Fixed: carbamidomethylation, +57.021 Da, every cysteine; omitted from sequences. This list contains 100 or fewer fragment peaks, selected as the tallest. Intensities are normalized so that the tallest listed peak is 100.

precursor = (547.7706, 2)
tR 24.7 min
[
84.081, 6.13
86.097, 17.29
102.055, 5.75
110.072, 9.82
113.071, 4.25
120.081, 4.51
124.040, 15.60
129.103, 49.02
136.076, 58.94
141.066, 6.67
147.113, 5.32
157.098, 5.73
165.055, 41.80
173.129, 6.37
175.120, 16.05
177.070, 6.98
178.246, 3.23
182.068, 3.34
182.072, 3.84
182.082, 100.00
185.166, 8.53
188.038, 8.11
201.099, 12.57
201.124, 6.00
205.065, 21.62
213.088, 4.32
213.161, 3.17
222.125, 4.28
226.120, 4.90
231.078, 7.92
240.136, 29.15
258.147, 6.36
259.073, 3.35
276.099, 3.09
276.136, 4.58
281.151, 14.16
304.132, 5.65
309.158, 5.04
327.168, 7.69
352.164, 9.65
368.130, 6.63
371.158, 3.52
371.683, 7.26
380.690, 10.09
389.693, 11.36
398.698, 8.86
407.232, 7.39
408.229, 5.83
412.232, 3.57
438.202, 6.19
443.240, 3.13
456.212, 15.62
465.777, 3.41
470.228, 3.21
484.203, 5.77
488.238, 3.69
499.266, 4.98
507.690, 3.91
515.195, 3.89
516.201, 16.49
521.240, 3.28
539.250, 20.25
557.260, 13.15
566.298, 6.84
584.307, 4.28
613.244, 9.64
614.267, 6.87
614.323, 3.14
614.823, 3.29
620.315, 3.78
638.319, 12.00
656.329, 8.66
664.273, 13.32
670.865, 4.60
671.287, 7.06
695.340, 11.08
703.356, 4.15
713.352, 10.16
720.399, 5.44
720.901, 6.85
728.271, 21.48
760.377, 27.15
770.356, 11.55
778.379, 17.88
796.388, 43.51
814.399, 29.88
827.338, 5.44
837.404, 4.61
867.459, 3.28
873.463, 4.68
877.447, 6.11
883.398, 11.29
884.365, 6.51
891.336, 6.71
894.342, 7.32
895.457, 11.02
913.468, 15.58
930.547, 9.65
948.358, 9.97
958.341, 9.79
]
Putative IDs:
  EKPAGTETVY: near certain, 99%
Mass error: -2.3 ppm
Intensity explained: 38%
Bond coverage: 5 of 9
Precursor neutral mass: 1093.527 Da
Termini: one end was not made by the enzyme
Annotation: {"imm. K-NH3": 84.081, "a1": 102.055, "imm. Y": 136.076, "y1": 182.082, "int PAG": 226.120, "b2-H2O": 240.136, "b2": 258.147, "y2": 281.151, "int PAGT": 327.168, "b8-H2O++": 398.698, "b4-H2O": 408.229, "int PAGTE": 456.212, "int PAGTET": 557.260, "b6-H2O": 566.298, "b6": 584.307, "b7-H2O": 695.340, "b7": 713.352, "b8-H2O": 796.388, "b8": 814.399, "y8": 837.404, "b9-H2O": 895.457, "b9": 913.468}

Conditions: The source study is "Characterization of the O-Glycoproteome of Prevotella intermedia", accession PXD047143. This one is from Prevotella intermedia ATCC 25611 = DSM 20706. Sample conditions: strain: ATCC 25611. Cleavage enzyme: trypsin. Instrument: Orbitrap Fusion Lumos.